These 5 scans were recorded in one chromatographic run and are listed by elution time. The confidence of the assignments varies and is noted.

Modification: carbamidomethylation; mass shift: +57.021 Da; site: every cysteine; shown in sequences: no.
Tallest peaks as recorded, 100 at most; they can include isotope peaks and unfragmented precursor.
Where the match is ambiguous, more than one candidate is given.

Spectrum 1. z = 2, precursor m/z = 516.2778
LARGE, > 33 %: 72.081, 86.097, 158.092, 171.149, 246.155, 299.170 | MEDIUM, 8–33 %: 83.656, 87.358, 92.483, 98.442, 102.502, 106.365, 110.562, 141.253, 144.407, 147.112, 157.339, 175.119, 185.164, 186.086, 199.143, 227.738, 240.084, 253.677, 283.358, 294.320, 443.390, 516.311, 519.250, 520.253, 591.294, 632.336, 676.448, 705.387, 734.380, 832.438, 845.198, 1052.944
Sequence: NALTLGTDAR (99%)
Explained peaks: 175.12 [y1]; 246.16 [y2]; 519.25 [y5]; 632.34 [y6]; 186.09 [b2]; 299.17 [b3]; 158.09 [a2]; 86.10 [immonium L/I]

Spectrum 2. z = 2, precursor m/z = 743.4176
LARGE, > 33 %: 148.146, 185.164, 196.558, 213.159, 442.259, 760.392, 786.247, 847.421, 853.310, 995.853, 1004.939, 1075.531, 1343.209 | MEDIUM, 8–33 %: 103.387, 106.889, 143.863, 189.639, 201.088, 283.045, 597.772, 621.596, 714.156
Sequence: LVVVDISPAQTSTR (90%)
Explained peaks: 760.39 [y7]; 847.42 [y8]; 1075.53 [y10]; 213.16 [b2]; 185.16 [a2]

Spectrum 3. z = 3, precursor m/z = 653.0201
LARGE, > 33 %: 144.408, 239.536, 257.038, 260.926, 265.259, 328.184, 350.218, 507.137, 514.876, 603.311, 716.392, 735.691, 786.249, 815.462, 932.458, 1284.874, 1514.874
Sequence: YPAMVIQEPLVLTEPTR (90%)
Explained peaks: 603.31 [y5]; 716.39 [y6]; 815.46 [y7]; 932.46 [b8]

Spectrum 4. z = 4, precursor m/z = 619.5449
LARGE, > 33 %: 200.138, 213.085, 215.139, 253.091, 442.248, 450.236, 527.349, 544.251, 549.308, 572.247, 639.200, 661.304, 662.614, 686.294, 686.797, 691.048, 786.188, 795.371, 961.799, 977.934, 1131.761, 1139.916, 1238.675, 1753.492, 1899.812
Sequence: TGTHFWGFQGHDVIPDMVTMAK (60%)
Explained peaks: 450.24 [y4]; 549.31 [y5]; 795.37 [y7]; 544.25 [b5]; 686.29 [b12²⁺]; 200.14 [y2-H2O]; 686.80 [b12²⁺ iso1]

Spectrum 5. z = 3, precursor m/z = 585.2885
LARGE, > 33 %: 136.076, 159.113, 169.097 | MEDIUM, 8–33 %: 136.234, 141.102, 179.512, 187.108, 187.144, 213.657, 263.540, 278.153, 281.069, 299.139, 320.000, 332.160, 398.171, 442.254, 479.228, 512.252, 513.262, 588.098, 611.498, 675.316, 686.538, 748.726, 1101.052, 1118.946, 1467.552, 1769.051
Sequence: SVPAYFAETLYYAMK (90%)
Explained peaks: 278.15 [y2]; 512.25 [y4]; 675.32 [y5]; 187.11 [b2]; 332.16 [y3-NH3]; 169.10 [b2-H2O]; 159.11 [a2]; 398.17 [int. YYA]; 479.23 [int. PAYF]; 136.08 [immonium Y]

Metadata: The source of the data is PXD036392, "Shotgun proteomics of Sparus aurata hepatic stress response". Taxon: Sparus aurata. For digestion, trypsin was used. The spectra were recorded on Q Exactive.